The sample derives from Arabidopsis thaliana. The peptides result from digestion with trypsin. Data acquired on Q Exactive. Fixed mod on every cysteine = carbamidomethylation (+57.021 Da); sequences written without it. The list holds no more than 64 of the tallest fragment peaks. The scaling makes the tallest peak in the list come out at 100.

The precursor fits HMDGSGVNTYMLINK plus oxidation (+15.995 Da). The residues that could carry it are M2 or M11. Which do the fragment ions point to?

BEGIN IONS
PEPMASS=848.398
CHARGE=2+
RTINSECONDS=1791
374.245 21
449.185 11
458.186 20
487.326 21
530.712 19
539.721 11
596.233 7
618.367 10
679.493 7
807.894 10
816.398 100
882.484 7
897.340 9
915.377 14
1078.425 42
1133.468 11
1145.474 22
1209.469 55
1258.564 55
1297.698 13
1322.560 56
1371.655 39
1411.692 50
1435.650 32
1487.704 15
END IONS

The signal assigned to b9++ at 458.186, b10 at 1078.425 and y13 at 1411.692 is compatible with M2 and not with M11. Result: site M2, HM[+15.9949]DGSGVNTYMLINK.

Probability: 99%
Fragment matches: {"y3": 374.25, "b9-H2O++": 449.19, "b9++": 458.19, "y4": 487.33, "b10-H2O++": 530.71, "b10++": 539.72, "b11-H2O++": 596.23, "y5": 618.37, "p-CH4SO++": 816.40, "y7": 882.48, "b9-H2O": 897.34, "b9": 915.38, "b10": 1078.43, "b11-CH4SO": 1145.47, "b11": 1209.47, "b12-CH4SO": 1258.56, "b12": 1322.56, "y13": 1411.69, "b13": 1435.65}